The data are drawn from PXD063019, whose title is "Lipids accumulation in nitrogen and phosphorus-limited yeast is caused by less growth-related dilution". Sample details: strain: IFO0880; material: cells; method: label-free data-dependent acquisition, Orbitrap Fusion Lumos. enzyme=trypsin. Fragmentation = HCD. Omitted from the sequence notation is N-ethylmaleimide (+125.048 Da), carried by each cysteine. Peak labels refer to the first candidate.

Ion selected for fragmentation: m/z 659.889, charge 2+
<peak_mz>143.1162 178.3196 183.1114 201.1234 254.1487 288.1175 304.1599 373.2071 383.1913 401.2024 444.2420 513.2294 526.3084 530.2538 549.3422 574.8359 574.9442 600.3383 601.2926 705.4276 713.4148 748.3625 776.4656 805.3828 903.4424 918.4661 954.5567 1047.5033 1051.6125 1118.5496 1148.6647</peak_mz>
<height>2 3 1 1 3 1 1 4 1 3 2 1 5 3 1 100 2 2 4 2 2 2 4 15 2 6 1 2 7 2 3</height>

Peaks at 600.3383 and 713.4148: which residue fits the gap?
Gap: 113.0765 | Match: leucine or isoleucine (L/I) | Residue mass: 113.0841

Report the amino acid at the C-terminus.
K, that is, lysine.

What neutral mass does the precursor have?
1317.763 Da, calculated as (m/z − 1.00728) × 2.

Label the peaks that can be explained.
[(143.1162, "a(2)"), (373.2071, "y(3)"), (444.2420, "y(4)"), (526.3084, "y(10)++"), (549.3422, "internal PPQLI"), (574.8359, "y(11)++"), (600.3383, "y(6)"), (713.4148, "y(7)"), (776.4656, "b(8)"), (954.5567, "y(9)"), (1051.6125, "y(10)"), (1148.6647, "y(11)")]

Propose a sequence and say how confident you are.
  GLPPQLIGVAPEK, 99%